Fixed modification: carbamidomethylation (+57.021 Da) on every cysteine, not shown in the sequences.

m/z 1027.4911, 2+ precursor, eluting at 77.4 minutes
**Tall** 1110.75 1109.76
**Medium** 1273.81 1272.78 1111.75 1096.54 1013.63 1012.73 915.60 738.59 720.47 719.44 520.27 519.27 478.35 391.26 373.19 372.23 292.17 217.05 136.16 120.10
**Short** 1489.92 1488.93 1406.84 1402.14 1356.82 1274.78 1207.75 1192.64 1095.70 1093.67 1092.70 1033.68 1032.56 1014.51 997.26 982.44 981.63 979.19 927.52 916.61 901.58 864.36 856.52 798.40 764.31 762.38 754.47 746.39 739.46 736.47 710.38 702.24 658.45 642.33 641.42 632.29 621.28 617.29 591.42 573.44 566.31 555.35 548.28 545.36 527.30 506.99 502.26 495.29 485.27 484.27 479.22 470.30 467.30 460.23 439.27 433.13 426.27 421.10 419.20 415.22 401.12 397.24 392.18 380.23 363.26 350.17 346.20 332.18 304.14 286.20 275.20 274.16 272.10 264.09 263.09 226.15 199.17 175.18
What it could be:
1. FDSSESEYPPPVSIFPQK: 99%
Mods: none
Mass error: -0.2 ppm
Explained intensity: 46%
Bonds covered: 11 of 17
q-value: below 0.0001
Source protein: Uncharacterized protein (TGME49_244470, S8GFE9)
Position in protein: 73-90
Species: Toxoplasma gondii
Ion assignments:
136.16,immonium Y
263.09,b2
275.20,y2
332.18,b3-H2O
350.17,b3
372.23,y3
419.20,b4-H2O
502.26,y4-NH3
519.27,y4
548.28,b5-H2O
555.35,y10++
566.31,b5
719.44,y6
764.31,b7-H2O
915.60,y8
916.61,y8 isotope
1012.73,y9
1013.63,y9 isotope
1092.70,y10-NH3
1109.76,y10
1110.75,y10 isotope
1272.78,y11
1273.81,y11 isotope

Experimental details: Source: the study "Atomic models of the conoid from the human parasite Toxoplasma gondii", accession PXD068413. In terms of species, the sample is from Toxoplasma gondii. The proteins had been digested by trypsin. Instrument: Orbitrap Eclipse. Low-resolution MS/MS; allow 0.5 m/z on fragment masses.